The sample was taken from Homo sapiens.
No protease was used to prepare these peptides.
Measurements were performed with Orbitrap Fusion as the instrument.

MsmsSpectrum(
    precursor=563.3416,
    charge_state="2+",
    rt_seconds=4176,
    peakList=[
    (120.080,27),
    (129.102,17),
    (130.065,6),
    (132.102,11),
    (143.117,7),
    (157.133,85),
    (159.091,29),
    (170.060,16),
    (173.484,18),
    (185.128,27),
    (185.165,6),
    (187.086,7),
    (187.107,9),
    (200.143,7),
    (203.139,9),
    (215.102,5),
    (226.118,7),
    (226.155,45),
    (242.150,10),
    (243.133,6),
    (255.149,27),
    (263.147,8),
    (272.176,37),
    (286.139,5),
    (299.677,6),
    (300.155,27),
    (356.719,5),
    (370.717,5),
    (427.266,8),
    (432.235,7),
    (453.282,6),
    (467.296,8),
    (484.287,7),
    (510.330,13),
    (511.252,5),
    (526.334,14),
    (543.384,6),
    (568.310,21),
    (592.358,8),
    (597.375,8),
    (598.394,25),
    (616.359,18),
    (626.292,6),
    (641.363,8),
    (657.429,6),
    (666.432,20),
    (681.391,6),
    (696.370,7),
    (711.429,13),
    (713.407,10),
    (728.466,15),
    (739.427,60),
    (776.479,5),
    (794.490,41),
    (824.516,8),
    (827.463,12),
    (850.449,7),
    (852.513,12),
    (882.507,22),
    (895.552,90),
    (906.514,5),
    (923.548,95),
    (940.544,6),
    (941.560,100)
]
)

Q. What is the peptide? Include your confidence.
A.
- ALFQRPPLIA: 99%

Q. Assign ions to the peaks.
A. [(120.08, "imm F"), (157.13, "a2"), (185.13, "b2"), (203.14, "y2"), (299.68, "b5-H2O(2+)"), (432.24, "int FQR"), (510.33, "y5"), (616.36, "b5"), (666.43, "y6"), (713.41, "b6"), (794.49, "y7"), (895.55, "a8"), (906.51, "b8-NH3"), (923.55, "b8"), (941.56, "y8")]

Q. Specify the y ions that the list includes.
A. y2, y5, y6, y7 and y8.

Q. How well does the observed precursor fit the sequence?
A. The theoretical m/z is 563.3426, which gives an error of -1.7 ppm.

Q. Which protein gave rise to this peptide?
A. H/ACA ribonucleoprotein complex subunit DKC1 (DKC1, O60832), residues 179 to 188.